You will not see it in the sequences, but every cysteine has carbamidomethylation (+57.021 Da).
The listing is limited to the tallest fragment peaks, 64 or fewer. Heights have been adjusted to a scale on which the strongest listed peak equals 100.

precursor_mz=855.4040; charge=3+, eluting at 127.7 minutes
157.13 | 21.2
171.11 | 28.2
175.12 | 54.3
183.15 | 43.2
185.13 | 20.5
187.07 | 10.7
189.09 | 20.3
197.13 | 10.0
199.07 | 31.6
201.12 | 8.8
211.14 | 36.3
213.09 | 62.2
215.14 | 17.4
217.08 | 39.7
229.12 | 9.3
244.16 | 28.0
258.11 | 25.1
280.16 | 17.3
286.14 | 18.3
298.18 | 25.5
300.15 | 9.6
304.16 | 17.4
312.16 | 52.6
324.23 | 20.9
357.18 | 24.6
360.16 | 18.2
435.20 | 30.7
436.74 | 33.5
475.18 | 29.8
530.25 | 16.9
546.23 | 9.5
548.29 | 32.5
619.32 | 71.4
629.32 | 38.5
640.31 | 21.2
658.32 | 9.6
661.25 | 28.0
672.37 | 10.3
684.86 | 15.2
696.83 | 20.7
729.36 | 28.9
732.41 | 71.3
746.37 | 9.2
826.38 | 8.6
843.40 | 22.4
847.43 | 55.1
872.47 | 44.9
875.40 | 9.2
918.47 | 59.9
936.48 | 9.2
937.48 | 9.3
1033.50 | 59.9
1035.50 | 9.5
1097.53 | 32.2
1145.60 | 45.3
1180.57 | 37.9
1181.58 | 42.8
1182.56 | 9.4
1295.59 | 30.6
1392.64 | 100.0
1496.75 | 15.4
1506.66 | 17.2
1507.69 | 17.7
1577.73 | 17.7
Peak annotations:
mz,ion
175.12,y1
304.16,y2
435.20,y3
548.29,y4
619.32,y5
732.41,y6
847.43,y7
918.47,y8
1033.50,y9
1180.57,y10
1295.59,y11
1392.64,y12
696.83,y12^2
1577.73,y14
217.08,b2
199.07,b2-H2O
312.16,b3-H2O
189.09,a2
157.13,int(IA-CO)
183.15,int(IP-CO)
185.13,int(IA)
187.07,int(DA)
197.13,int(TI-H2O)
201.12,int(LS)
211.14,int(IP)
213.09,int(PD)
215.14,int(TI)
229.12,int(DI)
280.16,int(PLS-H2O)
298.18,int(PLS)
300.15,int(ADI)
324.23,int(IPL)
360.16,int(PDF)
661.25,int(PDFDAD)
1181.58,y10 isotope
Assignment: DTIPLSCSIANPDFDADIALMER
Estimated confidence: 0.99
Calculated monoisotopic mass: 2563.1934 Da; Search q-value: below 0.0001; Protein match: Muconate cycloisomerase I (catB, Q5LM96); Protein positions: 135-157; Residues whose order the peaks leave open: D1-T2, I3-I9, A10-N11

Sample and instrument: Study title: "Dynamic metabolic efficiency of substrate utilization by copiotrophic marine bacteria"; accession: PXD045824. The study covers Alteromonas macleodii and Ruegeria pomeroyi DSS-3. The sample: strain: DSS-3; material: cells; medium: acetate. Peptides were generated by digestion with trypsin. The instrument used was Orbitrap Fusion.